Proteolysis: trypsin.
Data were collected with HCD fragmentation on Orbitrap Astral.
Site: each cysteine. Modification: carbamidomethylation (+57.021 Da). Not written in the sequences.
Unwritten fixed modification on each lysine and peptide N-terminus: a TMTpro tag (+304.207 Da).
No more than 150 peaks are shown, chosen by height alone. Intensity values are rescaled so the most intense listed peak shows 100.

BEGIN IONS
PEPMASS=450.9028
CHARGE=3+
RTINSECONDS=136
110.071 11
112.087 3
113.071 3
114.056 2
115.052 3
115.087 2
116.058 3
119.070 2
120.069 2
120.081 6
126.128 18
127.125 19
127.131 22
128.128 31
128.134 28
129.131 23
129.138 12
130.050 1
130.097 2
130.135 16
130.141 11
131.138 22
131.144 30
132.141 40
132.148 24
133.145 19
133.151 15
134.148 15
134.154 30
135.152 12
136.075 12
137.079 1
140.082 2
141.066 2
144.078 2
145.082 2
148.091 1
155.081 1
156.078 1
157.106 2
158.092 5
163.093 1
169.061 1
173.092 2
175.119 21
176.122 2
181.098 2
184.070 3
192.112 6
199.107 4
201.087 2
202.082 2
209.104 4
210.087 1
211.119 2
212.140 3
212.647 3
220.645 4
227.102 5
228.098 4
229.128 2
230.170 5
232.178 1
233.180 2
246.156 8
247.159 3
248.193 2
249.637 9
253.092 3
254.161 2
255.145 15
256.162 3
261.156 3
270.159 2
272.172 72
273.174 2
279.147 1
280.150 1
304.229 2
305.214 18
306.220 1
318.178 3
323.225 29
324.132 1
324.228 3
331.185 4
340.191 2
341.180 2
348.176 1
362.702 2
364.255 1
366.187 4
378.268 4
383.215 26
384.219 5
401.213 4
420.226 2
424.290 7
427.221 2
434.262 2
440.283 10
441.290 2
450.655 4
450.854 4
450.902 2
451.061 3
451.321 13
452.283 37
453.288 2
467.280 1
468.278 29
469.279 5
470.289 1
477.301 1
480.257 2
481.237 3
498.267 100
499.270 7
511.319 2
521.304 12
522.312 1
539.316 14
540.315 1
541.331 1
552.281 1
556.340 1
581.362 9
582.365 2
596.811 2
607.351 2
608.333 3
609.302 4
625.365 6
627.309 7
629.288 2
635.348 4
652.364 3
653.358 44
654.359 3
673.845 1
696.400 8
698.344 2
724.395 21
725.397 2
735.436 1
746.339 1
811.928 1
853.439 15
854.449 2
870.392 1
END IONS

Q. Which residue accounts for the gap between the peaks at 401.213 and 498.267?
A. The residue matching the gap of 97.054 is proline (P), residue mass 97.053.

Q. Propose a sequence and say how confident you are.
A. FSNAEPEPR, probability 99%

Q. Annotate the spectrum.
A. 175.119: y1; 272.172: y2; 401.213: y3; 498.267: y4; 249.637: y4++; 627.309: y5; 698.344: y6; 539.316: b2; 653.358: b3; 724.395: b4; 853.439: b5; 158.092: y1-NH3; 254.161: y2-H2O; 255.145: y2-NH3; 480.257: y4-H2O; 481.237: y4-NH3; 609.302: y5-H2O; 521.304: b2-H2O; 635.348: b3-H2O; 424.290: a1; 511.319: a2; 625.365: a3; 696.400: a4; 450.902: precursor+++; 173.092: int AE-CO; 184.070: int SN-H2O; 199.107: int EP-CO; 201.087: int AE; 202.082: int SN; 227.102: int EP; 112.087: Imm-R-NH3; 120.081: Imm-F; 305.214: tag ion; 126.128: reporter; 127.125: reporter; 127.131: reporter; 128.128: reporter; 128.134: reporter; 129.131: reporter; 129.138: reporter; 130.135: reporter; 130.141: reporter; 131.138: reporter; 131.144: reporter; 132.141: reporter; 132.148: reporter; 133.145: reporter; 133.151: reporter; 134.148: reporter; 134.154: reporter; 135.152: reporter; 176.122: y1 isotope; 273.174: y2 isotope; 306.220: tag ion isotope; 499.270: y4 isotope; 522.312: b2-H2O isotope; 540.315: b2 isotope; 654.359: b3 isotope; 725.397: b4 isotope; 854.449: b5 isotope

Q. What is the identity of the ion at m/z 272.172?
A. At m/z 272.172 the ion is y2, which denotes the last 2 residues (PR), charge 1+.

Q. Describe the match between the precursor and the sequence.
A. Expected m/z 450.9039; deviation -2.5 ppm.